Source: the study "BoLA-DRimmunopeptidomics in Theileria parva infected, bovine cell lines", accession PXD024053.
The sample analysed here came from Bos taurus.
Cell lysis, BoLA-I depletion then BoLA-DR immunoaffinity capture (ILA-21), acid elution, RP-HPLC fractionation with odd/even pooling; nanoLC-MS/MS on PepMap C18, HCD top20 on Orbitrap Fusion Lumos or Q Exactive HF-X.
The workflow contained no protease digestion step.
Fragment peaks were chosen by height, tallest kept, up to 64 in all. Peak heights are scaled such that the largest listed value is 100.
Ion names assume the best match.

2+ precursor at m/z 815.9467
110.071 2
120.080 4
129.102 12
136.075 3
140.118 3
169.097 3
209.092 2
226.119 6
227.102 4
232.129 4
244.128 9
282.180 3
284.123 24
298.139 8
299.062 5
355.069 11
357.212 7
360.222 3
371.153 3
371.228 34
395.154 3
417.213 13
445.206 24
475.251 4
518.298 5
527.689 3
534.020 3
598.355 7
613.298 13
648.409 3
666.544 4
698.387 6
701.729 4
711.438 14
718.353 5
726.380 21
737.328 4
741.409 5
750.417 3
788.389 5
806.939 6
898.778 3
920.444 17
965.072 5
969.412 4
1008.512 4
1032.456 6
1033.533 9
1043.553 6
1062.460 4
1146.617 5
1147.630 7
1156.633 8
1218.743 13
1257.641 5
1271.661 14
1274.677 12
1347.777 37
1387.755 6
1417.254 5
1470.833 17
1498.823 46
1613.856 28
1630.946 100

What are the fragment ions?
b2-H2O 226.119
b2-NH3 227.102
y2 232.129
b2 244.128
b3 357.212
y3 360.222
y7++ 417.213
y4 475.251
b5 598.355
b6 711.438
b13-NH3++ 741.409
precursor-H2O++ 806.939
y8 920.444
y9 1033.533
b9 1043.553
y10 1146.617
y10 iso1 1147.630
b10 1156.633
y11-NH3 1257.641
b11 1271.661
y11 1274.677
y12 1387.755
a13 1470.833
b13 1498.823

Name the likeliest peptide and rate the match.
DKIQLISNMLDKVN, confident, 99%

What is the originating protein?
Phosphoglycerate kinase 1 (PGK1, Q3T0P6), residues 219 to 232.

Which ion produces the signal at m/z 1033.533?
Ion: y9. m/z: 1033.533. Corresponds to the last 9 residues (ISNMLDKVN), charge 1+.